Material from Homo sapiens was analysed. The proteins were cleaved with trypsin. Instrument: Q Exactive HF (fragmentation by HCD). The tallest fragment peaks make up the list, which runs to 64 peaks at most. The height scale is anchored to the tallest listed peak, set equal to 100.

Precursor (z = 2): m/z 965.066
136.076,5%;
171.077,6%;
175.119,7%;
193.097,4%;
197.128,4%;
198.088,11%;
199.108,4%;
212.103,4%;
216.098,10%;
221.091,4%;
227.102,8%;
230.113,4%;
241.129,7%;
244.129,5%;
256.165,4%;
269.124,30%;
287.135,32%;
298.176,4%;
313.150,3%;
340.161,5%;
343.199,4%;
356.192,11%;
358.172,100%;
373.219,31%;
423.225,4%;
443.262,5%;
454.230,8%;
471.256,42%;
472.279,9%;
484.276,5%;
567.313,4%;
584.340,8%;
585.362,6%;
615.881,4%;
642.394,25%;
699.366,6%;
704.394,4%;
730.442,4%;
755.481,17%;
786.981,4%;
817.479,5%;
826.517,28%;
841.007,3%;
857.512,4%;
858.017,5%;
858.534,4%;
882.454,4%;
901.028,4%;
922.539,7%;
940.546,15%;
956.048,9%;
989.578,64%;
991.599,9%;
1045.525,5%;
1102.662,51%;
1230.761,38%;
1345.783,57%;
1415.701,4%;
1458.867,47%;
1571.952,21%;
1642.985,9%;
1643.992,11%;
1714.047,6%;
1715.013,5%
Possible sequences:
  [Carbamidomethyl]-ASAALLDKLYALGLVPTR: highly likely
Modified residues: carbamidomethylation on the N-terminus
Monoisotopic mass: 1928.1095 Da
Share of listed intensity explained: 85%
Order taken from the database: G13-V15, P16-T17
Peak assignments: y1 (175.119); y3 (373.219); y6 (642.394); y7 (755.481); y8 (826.517); y9 (989.578); y10 (1102.662); y11 (1230.761); y11++ (615.881); y12 (1345.783); y13 (1458.867); y14 (1571.952); y15 (1642.985); y16++ (857.512); y17++ (901.028); b2 (216.098); b3 (287.135); b4 (358.172); b5 (471.256); b6 (584.340); b7 (699.366); b9 (940.546); y3-NH3 (356.192); b2-H2O (198.088); b3-H2O (269.124); b4-H2O (340.161); b9-H2O (922.539); a5 (443.262); precursor-H2O++ (956.048); internal-VP (197.128); internal-PT (199.108); internal-SAA-H2O (212.103); internal-SAA (230.113); internal-DK (244.129); internal-AAL (256.165); internal-VPT (298.176); internal-SAAL (343.199); immonium Y (136.076); y16++ 13C (858.017); y15 13C (1643.992)